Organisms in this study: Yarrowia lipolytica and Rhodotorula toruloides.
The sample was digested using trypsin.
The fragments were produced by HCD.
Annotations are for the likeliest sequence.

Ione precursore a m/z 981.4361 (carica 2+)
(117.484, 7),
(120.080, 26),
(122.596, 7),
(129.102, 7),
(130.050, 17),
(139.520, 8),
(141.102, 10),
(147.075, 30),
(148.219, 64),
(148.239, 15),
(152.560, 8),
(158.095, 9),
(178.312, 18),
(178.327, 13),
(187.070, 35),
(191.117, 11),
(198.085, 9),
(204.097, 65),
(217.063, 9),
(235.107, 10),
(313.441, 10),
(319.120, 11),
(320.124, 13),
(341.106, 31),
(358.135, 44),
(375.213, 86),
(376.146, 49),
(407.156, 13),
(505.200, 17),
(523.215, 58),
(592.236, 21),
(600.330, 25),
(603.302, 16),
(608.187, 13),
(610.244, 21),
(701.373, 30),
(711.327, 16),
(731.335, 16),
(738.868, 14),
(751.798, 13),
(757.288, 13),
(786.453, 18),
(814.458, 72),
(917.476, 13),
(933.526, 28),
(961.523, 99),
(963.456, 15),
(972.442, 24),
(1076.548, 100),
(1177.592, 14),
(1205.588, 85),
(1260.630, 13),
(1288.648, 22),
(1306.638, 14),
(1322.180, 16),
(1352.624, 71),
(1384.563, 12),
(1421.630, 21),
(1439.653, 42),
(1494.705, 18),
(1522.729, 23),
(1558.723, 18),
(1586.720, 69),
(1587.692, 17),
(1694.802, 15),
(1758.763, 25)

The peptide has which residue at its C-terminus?
Glutamine, symbol Q.

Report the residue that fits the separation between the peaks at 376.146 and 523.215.
Spacing 147.069 -> phenylalanine (F), residue mass 147.068.

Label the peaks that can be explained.
120.080 [immonium F] | 130.050 [y1-NH3] | 147.075 [y1] | 187.070 [y2-NH3] | 191.117 [a2] | 204.097 [y2] | 235.107 [internal SF] | 319.120 [y3] | 320.124 [internal FGD] | 358.135 [y4-H2O] | 375.213 [b3] | 376.146 [y4] | 407.156 [internal SFGD] | 505.200 [y5-H2O] | 523.215 [y5] | 592.236 [y6-H2O] | 600.330 [b5] | 603.302 [b10++] | 610.244 [y6] | 701.373 [b6] | 711.327 [b12-H2O++] | 757.288 [y7] | 814.458 [b7] | 933.526 [a8] | 961.523 [b8] | 972.442 [prec-H2O++] | 1076.548 [b9] | 1177.592 [a10] | 1205.588 [b10] | 1352.624 [b11] | 1421.630 [b12-H2O] | 1439.653 [b12] | 1522.729 [b13-CH4SO] | 1558.723 [a13] | 1586.720 [b13] | 1758.763 [b15]

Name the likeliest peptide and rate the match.
AFRPQTLFDEM(ox)SFGDGQ (99%)